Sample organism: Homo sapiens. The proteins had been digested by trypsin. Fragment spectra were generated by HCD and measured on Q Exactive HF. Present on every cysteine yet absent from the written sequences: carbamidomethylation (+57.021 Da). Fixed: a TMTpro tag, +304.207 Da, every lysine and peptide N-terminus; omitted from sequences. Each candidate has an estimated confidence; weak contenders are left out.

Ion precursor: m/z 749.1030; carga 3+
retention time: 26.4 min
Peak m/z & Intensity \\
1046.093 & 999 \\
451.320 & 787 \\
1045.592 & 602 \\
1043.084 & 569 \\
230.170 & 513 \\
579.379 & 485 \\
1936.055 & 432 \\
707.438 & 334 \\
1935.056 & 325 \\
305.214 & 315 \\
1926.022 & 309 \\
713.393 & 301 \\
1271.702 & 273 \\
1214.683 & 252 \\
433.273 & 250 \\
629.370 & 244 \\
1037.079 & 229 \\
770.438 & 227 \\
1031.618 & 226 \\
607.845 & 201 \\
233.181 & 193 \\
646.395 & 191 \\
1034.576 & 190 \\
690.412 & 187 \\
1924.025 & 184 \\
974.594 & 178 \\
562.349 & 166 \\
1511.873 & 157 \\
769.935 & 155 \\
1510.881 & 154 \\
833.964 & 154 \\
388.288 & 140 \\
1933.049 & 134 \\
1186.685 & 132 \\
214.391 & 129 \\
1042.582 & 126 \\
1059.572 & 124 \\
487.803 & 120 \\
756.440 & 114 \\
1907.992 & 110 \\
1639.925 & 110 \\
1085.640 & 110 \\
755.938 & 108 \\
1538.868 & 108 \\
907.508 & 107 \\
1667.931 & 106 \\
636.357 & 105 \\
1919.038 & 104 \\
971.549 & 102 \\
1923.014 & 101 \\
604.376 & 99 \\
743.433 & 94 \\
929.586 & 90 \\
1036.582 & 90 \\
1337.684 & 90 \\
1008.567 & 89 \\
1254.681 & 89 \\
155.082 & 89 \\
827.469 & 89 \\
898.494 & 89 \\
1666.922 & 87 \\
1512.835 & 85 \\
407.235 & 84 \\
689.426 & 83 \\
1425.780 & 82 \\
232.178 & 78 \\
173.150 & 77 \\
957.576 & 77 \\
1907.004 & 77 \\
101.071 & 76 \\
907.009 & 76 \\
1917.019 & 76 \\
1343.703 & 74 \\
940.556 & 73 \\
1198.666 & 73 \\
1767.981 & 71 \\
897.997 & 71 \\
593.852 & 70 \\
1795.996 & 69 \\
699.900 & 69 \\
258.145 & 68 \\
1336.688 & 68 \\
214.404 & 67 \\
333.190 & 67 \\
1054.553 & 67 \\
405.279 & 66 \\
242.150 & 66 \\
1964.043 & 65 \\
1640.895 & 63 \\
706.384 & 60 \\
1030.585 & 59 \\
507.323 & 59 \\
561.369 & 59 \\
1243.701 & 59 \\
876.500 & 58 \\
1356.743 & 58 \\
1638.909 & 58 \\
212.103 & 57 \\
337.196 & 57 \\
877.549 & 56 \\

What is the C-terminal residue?
Lysine, symbol K.

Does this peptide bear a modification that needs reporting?
No, there is none to report.

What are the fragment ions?
  451.320 y1
  579.379 y2
  707.438 y3
  305.214 tag ion
  713.393 b11^2
  1271.702 b9
  1214.683 b8
  433.273 b1
  629.370 b3-17
  770.438 b12^2 iso1
  1031.618 y7
  607.845 b8^2
  646.395 b3
  690.412 y3-17
  974.594 y6
  562.349 y2-17
  769.935 b12^2
  833.964 b13^2
  1186.685 a8
  487.803 y6^2
  1085.640 b7
  1538.868 b12
  907.508 y14^2 iso1
  1667.931 b13 iso1
  636.357 b9^2
  743.433 precursor-17^3
  929.586 a6
  1254.681 b9-17
  827.469 b5-17
  898.494 b14^2 iso1
  1666.922 b13
  689.426 y3-18
  1425.780 b11
  957.576 b6
  101.071 immonium Q
  907.009 y14^2
  940.556 b6-17
  897.997 b14^2
  1795.996 y14-17
  405.279 a1
  561.369 y2-18
  1243.701 a9
  212.103 int(GPG)
  877.549 y5

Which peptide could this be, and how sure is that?
QGRPTLQEGPGLQQK
Certainty: very strong, 99%

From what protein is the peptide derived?
TBC1 domain family member 22A (TBC1D22A, Q8WUA7), residues 109 to 123.

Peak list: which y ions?
y1, y2, y3, y5, y6, y7 and y14.